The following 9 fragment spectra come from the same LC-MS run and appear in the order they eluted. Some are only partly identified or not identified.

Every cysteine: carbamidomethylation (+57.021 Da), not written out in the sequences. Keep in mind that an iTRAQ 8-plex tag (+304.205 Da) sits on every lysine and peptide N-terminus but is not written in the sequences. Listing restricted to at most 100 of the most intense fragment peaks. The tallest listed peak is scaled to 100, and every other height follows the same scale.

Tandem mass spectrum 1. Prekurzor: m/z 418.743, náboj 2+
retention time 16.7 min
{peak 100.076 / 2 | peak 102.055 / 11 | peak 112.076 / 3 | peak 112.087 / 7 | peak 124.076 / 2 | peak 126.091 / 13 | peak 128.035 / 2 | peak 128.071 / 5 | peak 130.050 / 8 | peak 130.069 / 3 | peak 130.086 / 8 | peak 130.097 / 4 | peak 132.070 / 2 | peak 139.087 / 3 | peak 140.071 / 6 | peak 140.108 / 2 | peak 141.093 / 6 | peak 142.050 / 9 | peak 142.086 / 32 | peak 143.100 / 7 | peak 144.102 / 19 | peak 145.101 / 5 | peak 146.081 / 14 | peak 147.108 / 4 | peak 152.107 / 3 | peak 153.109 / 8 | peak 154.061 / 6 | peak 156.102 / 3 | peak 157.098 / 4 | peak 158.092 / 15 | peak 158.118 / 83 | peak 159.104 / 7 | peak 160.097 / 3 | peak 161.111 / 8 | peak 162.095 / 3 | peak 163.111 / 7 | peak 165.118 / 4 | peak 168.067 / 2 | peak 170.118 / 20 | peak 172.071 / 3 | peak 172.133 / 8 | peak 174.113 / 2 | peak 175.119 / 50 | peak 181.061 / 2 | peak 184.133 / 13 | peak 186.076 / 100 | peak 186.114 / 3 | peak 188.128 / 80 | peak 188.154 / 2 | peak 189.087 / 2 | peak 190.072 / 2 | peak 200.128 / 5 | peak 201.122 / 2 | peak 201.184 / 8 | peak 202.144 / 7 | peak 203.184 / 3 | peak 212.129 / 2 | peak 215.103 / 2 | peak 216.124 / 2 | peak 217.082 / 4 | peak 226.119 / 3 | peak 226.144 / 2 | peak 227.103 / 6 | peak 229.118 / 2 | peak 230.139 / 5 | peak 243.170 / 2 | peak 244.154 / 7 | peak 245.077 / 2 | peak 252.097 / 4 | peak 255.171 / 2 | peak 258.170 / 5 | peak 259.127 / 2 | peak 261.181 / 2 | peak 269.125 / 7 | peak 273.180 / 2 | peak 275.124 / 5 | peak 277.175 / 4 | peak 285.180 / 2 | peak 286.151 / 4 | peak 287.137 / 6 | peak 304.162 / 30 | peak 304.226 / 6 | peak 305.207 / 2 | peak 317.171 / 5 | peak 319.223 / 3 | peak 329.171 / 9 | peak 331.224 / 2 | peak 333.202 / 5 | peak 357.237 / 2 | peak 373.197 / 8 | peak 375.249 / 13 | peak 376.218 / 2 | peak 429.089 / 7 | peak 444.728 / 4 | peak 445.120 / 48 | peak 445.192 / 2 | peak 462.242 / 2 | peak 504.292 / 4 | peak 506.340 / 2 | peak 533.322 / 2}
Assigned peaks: nothing assigned
Best hit: no peptide assigned

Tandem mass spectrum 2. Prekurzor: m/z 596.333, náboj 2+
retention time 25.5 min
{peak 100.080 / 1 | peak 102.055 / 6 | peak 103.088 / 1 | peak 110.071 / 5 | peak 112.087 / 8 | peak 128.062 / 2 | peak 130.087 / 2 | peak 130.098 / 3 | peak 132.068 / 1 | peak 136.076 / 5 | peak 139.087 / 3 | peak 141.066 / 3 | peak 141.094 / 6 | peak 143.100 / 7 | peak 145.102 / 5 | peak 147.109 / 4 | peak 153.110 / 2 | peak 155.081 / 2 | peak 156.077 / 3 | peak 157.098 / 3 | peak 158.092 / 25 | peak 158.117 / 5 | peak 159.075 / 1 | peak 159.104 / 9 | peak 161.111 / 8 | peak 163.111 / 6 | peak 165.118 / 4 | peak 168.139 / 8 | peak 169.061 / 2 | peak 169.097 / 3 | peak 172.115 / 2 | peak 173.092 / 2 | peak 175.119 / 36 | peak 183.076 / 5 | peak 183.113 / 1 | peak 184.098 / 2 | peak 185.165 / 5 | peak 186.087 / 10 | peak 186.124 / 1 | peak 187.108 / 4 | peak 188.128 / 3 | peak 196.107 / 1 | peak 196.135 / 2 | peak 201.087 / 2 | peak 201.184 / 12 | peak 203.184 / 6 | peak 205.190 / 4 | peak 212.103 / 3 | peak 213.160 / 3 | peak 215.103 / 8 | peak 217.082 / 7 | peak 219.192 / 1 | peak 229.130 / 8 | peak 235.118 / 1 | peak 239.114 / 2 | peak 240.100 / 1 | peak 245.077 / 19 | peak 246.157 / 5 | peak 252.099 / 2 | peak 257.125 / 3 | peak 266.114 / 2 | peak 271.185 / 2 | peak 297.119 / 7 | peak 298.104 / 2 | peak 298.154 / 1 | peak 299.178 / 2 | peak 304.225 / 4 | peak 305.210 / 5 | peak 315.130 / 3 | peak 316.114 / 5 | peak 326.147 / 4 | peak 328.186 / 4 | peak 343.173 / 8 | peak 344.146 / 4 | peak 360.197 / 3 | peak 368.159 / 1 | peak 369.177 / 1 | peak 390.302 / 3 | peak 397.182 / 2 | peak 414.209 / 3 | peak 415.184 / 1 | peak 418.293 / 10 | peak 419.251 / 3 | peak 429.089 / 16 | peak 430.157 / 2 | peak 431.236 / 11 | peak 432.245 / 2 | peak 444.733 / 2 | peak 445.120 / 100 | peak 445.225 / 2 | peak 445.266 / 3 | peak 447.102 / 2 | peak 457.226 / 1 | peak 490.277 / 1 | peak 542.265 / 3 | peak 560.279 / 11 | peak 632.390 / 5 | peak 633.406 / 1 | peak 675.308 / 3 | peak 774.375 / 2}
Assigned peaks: 102.055 (immonium E), 112.087 (immonium R-NH3), 158.092 (y1-NH3), 175.119 (y1), 229.130 (y2-NH3), 246.157 (y2), 257.125 (int(ANA)), 297.119 (int(EAN-H2O)), 298.104 (int(DEA-H2O)), 305.210 (cleaved tag), 315.130 (int(EAN)), 316.114 (int(DEA)), 343.173 (y3-NH3), 344.146 (int(VDE)), 360.197 (y3), 390.302 (a1), 414.209 (y4-NH3), 415.184 (int(VDEA)), 418.293 (b1), 430.157 (int(DEAN)), 431.236 (y4), 432.245 (y4 isotope), 542.265 (y5-H2O), 560.279 (y5), 632.390 (b3), 675.308 (y6), 774.375 (y7)
Best hit: IVDEANAR, probability 95%
Modifications: only the fixed ones
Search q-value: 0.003
Stretches of unproven order: none

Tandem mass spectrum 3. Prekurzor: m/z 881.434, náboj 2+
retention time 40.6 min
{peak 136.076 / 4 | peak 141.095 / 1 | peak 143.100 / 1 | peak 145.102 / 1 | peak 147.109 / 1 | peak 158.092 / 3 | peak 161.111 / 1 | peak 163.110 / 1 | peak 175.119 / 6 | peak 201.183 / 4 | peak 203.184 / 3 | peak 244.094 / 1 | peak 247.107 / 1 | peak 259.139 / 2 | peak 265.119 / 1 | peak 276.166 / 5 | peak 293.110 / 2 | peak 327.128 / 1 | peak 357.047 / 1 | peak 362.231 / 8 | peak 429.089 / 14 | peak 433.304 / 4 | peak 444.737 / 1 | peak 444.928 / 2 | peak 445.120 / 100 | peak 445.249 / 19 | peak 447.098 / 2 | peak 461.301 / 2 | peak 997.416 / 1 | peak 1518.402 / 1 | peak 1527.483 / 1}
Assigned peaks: nothing assigned
Best hit: unknown

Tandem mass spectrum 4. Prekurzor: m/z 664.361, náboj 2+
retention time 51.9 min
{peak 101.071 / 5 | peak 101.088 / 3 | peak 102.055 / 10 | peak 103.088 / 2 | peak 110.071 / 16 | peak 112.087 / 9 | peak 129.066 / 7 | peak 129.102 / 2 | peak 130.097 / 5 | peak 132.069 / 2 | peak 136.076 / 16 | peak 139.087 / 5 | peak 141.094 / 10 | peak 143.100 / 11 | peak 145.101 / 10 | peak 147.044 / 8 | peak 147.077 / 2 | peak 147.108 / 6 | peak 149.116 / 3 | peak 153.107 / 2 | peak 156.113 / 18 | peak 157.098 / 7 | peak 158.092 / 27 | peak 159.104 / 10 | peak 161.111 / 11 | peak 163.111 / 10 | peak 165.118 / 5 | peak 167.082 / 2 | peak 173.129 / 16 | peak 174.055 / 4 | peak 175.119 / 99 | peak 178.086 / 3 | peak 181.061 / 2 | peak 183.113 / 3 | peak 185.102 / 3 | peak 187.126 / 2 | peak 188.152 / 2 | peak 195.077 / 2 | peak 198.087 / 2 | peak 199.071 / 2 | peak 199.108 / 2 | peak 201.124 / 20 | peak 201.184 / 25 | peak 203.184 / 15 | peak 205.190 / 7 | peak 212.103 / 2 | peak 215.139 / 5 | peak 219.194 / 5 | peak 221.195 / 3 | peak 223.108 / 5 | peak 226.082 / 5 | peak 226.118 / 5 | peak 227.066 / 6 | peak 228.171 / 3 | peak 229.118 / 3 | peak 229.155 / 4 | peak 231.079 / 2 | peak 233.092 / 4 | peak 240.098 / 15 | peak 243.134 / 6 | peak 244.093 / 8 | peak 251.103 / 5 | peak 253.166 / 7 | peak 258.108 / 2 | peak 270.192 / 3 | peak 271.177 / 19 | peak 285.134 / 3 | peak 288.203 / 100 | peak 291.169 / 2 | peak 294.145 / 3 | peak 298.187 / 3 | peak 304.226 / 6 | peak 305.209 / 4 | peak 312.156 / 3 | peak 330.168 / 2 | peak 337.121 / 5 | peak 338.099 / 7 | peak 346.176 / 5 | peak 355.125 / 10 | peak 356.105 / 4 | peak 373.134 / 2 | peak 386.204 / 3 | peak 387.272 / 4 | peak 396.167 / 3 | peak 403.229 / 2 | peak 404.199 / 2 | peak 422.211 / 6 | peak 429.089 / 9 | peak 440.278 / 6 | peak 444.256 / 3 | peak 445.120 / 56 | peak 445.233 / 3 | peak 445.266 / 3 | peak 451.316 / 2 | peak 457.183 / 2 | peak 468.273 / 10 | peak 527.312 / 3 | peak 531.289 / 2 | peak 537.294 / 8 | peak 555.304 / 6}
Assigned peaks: 101.071 (immonium Q), 102.055 (immonium E), 112.087 (immonium R-NH3), 136.076 (immonium Y), 158.092 (y1-NH3), 175.119 (y1), 270.192 (y2-H2O), 271.177 (y2-NH3), 288.203 (y2), 305.209 (cleaved tag), 312.156 (int(SLE-H2O)), 330.168 (int(SLE)), 355.125 (int(EQD-H2O)), 373.134 (int(EQD)), 386.204 (y3-NH3), 403.229 (y3), 422.211 (y7-NH3++), 440.278 (a1), 468.273 (b1), 527.312 (a2), 531.289 (y4), 537.294 (b2-H2O), 555.304 (b2)
Best hit: YSLEQDIR, probability 90%
Modifications: only the fixed ones
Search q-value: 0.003
Stretches of unproven order: L3-E4

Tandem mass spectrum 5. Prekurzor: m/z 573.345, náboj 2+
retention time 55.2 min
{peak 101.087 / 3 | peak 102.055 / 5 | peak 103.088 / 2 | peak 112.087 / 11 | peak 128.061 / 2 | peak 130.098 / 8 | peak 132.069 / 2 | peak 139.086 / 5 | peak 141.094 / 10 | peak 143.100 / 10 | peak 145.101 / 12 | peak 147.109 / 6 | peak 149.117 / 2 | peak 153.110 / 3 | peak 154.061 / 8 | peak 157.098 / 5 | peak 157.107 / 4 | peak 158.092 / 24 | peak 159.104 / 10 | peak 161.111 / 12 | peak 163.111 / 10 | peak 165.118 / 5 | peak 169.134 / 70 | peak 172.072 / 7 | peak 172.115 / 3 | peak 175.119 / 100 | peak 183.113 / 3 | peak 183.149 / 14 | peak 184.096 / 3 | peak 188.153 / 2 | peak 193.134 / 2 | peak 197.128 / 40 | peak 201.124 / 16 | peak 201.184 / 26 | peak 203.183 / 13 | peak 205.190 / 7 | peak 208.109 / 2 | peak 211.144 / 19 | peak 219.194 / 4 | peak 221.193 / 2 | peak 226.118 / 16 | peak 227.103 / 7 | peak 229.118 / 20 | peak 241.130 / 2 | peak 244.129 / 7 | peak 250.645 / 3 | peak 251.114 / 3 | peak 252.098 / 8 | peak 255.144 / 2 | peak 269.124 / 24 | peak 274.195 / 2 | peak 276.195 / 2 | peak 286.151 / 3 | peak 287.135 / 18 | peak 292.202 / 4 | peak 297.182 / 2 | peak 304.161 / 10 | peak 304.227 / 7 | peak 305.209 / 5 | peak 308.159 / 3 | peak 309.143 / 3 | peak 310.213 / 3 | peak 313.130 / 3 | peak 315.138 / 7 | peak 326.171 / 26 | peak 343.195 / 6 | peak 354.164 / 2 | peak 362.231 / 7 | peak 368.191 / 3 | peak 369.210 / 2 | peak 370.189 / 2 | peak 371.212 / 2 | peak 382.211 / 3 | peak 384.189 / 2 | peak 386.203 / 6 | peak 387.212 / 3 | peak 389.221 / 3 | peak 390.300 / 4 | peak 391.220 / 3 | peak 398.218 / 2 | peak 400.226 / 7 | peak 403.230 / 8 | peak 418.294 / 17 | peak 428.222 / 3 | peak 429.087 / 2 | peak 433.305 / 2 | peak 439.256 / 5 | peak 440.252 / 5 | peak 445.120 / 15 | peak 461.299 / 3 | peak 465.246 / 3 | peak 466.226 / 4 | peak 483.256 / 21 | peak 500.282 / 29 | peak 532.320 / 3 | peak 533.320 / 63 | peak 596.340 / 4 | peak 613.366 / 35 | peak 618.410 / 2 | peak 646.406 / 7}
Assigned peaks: 102.055 (immonium E), 112.087 (immonium R-NH3), 157.107 (y1-H2O), 158.092 (y1-NH3), 175.119 (y1), 250.645 (y4++), 286.151 (y2-H2O), 287.135 (y2-NH3), 304.161 (y2), 305.209 (cleaved tag), 310.213 (int(LPV)), 326.171 (int(DLP)), 386.203 (y3-NH3), 387.212 (y3-NH3 isotope), 390.300 (a1), 403.230 (y3), 418.294 (b1), 439.256 (int(LPVE)), 483.256 (y4-NH3), 500.282 (y4), 533.320 (b2), 596.340 (y5-NH3), 613.366 (y5), 618.410 (a3), 646.406 (b3)
Best hit: LDLPVER, probability 90%
Modifications: only the fixed ones
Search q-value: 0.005
Stretches of unproven order: none

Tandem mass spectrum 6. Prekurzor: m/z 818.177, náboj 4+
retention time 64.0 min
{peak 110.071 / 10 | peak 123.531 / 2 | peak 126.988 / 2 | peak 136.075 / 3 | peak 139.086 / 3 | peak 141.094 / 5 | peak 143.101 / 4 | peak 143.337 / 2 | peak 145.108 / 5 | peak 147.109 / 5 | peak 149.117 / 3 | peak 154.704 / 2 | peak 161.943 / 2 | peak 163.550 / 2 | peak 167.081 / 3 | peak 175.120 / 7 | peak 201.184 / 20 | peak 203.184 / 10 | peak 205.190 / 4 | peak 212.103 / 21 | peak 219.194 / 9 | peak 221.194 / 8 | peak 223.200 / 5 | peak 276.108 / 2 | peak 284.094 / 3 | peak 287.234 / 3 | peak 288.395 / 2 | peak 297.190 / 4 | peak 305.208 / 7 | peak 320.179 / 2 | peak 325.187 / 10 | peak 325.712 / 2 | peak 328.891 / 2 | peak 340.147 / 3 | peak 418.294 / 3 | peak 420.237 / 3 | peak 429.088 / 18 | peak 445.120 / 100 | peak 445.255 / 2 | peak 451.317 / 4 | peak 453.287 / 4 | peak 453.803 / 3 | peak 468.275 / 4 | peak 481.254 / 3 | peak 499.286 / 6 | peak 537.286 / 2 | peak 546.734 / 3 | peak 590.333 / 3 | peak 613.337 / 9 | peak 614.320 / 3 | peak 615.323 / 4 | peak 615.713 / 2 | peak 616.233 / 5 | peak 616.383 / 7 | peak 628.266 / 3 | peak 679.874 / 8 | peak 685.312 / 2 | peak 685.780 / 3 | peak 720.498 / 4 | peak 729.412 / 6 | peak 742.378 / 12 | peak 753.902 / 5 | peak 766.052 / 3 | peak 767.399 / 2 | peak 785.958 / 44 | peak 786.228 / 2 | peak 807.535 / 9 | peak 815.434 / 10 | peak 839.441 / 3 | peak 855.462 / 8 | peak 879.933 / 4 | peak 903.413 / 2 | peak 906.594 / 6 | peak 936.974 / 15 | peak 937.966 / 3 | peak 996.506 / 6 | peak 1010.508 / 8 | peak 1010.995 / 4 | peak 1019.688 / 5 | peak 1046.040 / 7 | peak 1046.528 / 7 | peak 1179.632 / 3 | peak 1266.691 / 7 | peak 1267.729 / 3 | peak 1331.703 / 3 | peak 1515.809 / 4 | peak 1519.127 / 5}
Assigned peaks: nothing assigned
Best hit: not identified

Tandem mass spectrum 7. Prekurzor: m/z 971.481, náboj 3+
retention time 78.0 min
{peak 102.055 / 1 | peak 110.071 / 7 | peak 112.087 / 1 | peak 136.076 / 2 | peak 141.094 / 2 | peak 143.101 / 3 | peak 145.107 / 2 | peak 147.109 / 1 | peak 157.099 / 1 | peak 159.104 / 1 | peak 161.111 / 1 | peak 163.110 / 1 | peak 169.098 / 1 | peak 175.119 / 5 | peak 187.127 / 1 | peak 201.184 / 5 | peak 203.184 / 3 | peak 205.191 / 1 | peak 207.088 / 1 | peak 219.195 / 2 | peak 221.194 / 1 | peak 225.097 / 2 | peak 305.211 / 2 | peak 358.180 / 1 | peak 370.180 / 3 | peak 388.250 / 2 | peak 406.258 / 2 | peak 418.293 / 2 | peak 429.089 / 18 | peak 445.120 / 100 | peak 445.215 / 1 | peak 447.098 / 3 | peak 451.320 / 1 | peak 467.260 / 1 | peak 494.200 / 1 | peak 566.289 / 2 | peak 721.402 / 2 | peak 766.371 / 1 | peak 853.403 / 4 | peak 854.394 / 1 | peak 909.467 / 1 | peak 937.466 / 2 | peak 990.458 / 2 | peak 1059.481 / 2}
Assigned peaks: nothing assigned
Best hit: no reliable match

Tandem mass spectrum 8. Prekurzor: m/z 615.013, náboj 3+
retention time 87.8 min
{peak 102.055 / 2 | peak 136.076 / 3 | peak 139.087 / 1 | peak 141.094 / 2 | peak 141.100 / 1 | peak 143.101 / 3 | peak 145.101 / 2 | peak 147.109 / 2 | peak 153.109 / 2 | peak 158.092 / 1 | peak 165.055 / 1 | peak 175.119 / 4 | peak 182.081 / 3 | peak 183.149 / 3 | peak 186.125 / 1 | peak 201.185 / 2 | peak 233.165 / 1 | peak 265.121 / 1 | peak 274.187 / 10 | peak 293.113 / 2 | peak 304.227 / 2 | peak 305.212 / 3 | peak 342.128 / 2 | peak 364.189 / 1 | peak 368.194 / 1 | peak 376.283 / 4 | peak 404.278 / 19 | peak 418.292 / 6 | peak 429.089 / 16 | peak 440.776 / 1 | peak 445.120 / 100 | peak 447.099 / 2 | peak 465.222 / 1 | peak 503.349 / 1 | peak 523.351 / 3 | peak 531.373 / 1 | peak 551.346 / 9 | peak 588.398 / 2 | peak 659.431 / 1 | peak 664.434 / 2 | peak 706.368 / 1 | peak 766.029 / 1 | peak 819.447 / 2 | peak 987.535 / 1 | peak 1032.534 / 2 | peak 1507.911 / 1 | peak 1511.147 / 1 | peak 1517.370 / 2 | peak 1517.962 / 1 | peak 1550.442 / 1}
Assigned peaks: nothing assigned
Best hit: no confident match

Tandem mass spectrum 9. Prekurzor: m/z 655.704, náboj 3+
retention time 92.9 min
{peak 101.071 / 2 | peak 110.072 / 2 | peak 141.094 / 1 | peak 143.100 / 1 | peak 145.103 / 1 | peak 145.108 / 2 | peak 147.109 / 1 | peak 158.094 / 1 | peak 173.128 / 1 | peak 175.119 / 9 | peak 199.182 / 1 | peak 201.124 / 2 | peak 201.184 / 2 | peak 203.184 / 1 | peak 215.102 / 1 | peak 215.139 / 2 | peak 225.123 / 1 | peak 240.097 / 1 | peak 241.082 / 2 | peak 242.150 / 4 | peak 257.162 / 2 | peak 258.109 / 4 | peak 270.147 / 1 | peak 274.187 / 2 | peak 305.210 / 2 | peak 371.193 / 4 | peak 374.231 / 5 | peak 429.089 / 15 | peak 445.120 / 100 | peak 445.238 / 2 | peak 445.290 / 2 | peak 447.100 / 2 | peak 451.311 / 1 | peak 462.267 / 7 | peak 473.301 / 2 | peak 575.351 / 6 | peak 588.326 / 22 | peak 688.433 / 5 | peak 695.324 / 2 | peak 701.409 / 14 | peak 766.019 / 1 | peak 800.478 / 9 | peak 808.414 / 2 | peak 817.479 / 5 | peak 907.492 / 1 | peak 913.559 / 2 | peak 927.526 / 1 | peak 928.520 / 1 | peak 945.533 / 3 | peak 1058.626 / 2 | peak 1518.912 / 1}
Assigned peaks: nothing assigned
Best hit: not identified

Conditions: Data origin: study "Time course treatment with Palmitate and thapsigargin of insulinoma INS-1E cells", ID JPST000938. The sample is from Rattus rattus. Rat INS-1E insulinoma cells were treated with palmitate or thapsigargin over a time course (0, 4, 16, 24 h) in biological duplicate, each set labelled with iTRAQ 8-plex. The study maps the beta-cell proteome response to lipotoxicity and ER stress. Sample details: material: INS-1E insulinoma cells; strain: INS-1E. The protease here was trypsin. Fragment spectra were generated by HCD and measured on LTQ Orbitrap Velos.